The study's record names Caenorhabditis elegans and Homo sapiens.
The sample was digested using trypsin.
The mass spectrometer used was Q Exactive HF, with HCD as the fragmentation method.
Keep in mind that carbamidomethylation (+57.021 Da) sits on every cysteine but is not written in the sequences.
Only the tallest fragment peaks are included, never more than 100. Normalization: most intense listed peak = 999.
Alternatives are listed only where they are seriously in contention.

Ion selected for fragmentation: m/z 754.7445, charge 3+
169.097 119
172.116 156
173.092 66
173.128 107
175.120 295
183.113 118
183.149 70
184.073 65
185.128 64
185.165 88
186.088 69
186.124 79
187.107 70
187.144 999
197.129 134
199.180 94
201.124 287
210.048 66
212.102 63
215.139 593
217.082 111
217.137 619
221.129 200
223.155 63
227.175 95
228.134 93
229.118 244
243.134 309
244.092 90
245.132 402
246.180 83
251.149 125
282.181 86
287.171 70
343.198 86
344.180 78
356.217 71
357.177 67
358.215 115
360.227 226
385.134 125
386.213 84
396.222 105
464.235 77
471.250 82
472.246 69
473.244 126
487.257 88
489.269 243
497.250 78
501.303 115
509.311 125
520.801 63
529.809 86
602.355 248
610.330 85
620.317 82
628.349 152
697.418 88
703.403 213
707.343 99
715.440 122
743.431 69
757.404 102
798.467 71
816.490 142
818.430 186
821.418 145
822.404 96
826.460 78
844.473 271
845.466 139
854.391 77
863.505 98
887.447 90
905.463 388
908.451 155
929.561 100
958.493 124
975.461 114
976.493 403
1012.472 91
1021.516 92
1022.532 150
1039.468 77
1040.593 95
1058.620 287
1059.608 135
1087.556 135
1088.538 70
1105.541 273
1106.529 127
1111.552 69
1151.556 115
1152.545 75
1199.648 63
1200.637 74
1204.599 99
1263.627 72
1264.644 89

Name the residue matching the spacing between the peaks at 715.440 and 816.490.
For a gap of 101.050, the match is threonine (T), with residue mass 101.048.

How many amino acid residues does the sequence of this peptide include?
Its length is 21 residues.

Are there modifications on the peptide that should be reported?
No.

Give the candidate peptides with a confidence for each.
TLTGKTITLEVEASDTIENVK, probability 0.99

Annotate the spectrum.
186.124 (GK internal); 187.144 (a2); 197.129 (b2-H2O); 201.124 (EV-CO internal); 215.139 (b2); 217.082 (DT internal); 229.118 (EV internal); 243.134 (LE internal); 244.092 (EN internal); 245.132 (y4^2); 246.180 (y2); 287.171 (TGK internal); 343.198 (y3-NH3); 357.177 (IEN internal); 358.215 (b7^2); 360.227 (y3); 471.250 (y4-H2O); 472.246 (y4-NH3); 489.269 (y4); 501.303 (b5); 520.801 (b10-H2O^2); 529.809 (b10^2); 602.355 (b6); 697.418 (b7-H2O); 703.403 (y6); 715.440 (b7); 798.467 (b8-H2O); 816.490 (b8); 818.430 (y7); 887.447 (y8-H2O); 905.463 (y8); 929.561 (b9); 958.493 (y9-H2O); 976.493 (y9); 1040.593 (b10-H2O); 1058.620 (b10); 1105.541 (y10); 1204.599 (y11)